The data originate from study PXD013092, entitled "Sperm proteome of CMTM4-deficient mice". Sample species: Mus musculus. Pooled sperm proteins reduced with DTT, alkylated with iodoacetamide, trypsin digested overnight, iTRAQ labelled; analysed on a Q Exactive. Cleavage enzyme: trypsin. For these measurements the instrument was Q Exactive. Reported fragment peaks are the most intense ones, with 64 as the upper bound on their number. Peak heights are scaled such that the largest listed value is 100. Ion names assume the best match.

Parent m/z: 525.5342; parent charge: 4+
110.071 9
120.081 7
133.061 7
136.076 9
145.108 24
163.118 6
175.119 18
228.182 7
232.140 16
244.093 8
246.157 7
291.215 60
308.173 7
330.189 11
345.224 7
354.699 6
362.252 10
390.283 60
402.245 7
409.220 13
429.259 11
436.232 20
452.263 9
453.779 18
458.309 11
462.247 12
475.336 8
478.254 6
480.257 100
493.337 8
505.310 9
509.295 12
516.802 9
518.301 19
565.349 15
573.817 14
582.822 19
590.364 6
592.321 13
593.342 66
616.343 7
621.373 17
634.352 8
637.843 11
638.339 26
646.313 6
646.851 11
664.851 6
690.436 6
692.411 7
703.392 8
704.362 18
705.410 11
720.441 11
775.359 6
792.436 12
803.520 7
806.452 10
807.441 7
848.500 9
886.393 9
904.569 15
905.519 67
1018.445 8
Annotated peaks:
ion	m/z
y1+ +K(itraq4)	291.215
y2+ +V	390.283
y3+ +D	505.310
y4+ +E	634.352
y5++ +K(itraq4)	453.779
y6++ +E	518.301
y7++ +E	582.822
y8++ +Q	646.851
y9++ +D	704.362
b1+ +(itraq4)-Y	308.173
b2+ +T	409.220
b3+ +A	480.257
b4+ +L	593.342
b5+ +V	692.411
b6+ +D	807.441
y4-H2O+	616.343
y6-H2O++	509.295
y7-H2O++	573.817
y8-H2O++	637.843
y8-NH3++	638.339
b3-H2O+	462.247
a3+	452.263
a4+	565.349
int DQ	244.093
int EK(itraq4)	402.245
int EK(itraq4)ED	646.313
Imm-Y	136.076
tag ion	145.108
Interpretation: (itraq4)-YTALVDQEEK(itraq4)EDVK(itraq4)
P(correct): 0.99
Modified residues: an iTRAQ 4-plex tag on the N-terminus, an iTRAQ 4-plex tag on K10 and an iTRAQ 4-plex tag on K14
Molecular formula: C84[13C]9H151N20[15N]3O31
Monoisotopic mass: 2098.1159 Da
Error: -3.9 ppm
Matched intensity: 59%
Protein: ATP synthase peripheral stalk subunit d, mitochondrial (Atp5pd, Q9DCX2)
Precursor neutral mass: 2098.108 Da
Order not shown by the fragments: none